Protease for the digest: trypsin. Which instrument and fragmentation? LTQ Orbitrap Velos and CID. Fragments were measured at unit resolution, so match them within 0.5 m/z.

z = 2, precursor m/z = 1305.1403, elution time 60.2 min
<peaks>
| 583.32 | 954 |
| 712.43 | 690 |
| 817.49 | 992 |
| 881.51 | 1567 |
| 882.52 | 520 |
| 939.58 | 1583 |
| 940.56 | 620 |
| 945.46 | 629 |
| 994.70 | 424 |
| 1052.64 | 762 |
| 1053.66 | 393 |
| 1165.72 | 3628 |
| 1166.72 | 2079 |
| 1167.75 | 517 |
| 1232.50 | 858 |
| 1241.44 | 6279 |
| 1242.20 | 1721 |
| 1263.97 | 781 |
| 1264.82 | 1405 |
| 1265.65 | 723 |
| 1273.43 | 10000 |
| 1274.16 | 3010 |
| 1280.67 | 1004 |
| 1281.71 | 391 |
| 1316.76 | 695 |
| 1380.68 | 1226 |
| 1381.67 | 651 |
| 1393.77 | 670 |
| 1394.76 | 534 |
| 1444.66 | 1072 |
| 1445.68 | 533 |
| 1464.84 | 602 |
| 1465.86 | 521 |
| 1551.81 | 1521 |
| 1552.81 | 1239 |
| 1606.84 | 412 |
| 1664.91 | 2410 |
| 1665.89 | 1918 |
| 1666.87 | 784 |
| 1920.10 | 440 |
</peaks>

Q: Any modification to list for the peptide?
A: Yes, specifically an iTRAQ 8-plex tag on the N-terminus, oxidation on M3 and oxidation on M5.

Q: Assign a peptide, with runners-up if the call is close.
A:
#1 [iTRAQ8plex]-SSM[Oxidation]GM[Oxidation]DISAIDLINIESFSSR: confident

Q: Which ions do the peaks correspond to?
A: y5 = 583.32; y6 = 712.43; y8 = 939.58; y9 = 1052.64; y10 = 1165.72; y11 = 1280.67; y12 = 1393.77; y13 = 1464.84; y14 = 1551.81; y15 = 1664.91; b6 = 945.46; b11 = 1444.66; y16-H2O++ = 881.51; y8 iso1 = 940.56; y9 iso1 = 1053.66; y10 iso1 = 1166.72; y11 iso1 = 1281.71; y12 iso1 = 1394.76; b11 iso1 = 1445.68; y13 iso1 = 1465.86; y14 iso1 = 1552.81; y15 iso1 = 1665.89

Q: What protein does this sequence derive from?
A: Nucleolar protein 56 (Nop56, F7FCF9, Rattus norvegicus), residues 250 to 270.